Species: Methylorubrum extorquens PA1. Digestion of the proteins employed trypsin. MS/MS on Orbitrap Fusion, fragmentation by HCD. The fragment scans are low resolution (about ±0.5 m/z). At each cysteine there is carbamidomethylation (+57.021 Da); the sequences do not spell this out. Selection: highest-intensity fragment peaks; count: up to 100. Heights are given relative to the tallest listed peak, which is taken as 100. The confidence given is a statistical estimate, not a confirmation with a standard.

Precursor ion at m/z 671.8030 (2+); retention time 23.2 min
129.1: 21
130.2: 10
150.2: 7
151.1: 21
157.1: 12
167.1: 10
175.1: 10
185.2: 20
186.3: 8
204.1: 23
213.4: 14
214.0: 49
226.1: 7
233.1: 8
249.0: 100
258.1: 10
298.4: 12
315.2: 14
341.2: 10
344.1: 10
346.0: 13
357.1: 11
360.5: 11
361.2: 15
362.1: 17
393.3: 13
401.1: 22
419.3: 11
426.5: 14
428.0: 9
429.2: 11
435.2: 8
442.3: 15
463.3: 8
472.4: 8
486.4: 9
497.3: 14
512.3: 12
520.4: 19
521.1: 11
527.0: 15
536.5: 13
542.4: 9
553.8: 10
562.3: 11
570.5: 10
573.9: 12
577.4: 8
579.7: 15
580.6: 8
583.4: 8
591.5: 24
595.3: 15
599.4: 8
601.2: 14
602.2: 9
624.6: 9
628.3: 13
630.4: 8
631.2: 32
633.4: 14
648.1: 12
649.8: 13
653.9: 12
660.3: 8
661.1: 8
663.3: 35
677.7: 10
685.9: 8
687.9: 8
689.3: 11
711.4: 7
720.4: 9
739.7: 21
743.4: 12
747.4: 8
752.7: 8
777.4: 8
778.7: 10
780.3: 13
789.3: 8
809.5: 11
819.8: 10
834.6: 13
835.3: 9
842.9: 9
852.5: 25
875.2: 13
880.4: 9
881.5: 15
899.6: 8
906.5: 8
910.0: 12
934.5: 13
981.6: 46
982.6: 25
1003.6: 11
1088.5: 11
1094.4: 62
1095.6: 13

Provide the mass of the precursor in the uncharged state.
Mass (neutral) 1341.591 Da, computed as (m/z − 1.00728) × 2.

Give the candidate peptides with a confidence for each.
- TM(ox)ITCEATSQGK (0.99)

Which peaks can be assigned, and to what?
204.1 -> y2, 419.3 -> y4, 520.4 -> y5, 720.4 -> y7, 880.4 -> y8, 981.6 -> y9, 1094.4 -> y10, 249.0 -> b2, 362.1 -> b3, 463.3 -> b4, 129.1 -> y1-H2O, 315.2 -> y3-NH3, 344.1 -> b3-H2O, 906.5 -> b8-H2O, 435.2 -> a4, 595.3 -> a5, 982.6 -> y9 M+1

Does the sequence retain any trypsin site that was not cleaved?
None were missed.

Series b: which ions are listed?
b2, b3 and b4.

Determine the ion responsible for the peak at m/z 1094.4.
Ion y10 is the peak at m/z 1094.4: the last 10 residues (ITCEATSQGK), charge 1+.